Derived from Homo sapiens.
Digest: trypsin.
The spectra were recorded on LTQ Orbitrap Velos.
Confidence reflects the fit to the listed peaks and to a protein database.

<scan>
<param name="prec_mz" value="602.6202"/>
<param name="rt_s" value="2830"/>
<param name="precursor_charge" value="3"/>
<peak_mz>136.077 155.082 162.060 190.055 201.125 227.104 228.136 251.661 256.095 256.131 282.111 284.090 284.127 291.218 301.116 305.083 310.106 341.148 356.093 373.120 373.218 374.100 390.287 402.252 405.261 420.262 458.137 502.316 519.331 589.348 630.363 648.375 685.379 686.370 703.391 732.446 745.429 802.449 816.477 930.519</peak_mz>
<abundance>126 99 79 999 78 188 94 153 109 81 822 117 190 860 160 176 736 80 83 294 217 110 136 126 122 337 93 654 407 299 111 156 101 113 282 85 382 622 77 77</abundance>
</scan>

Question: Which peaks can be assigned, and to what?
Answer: 291.22 -> y1 +K[iTRAQ4plex] | 405.26 -> y2 +N | 502.32 -> y3 +P | 251.66 -> y3²⁺ | 589.35 -> y4 +S | 703.39 -> y5 +N | 816.48 -> y6 +L | 930.52 -> y7 +N | 190.06 -> b1 +[Acetyl]-M[Oxidation] | 305.08 -> b2 +D | 685.38 -> y5-H2O | 686.37 -> y5-NH3 | 374.10 -> b3-H2O | 162.06 -> a1 | 228.14 -> internal IN | 301.12 -> internal GQD

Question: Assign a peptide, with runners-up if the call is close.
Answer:
1. [Acetyl]-M[Oxidation]DSAGQDINLNSPNK[iTRAQ4plex] | 99%

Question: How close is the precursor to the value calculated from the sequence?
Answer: The mass error is +0.2 ppm, as the calculated m/z is 602.6201.

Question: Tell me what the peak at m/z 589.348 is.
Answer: At m/z 589.348: y4, corresponding to the last 4 residues (SPNK), charge 1+.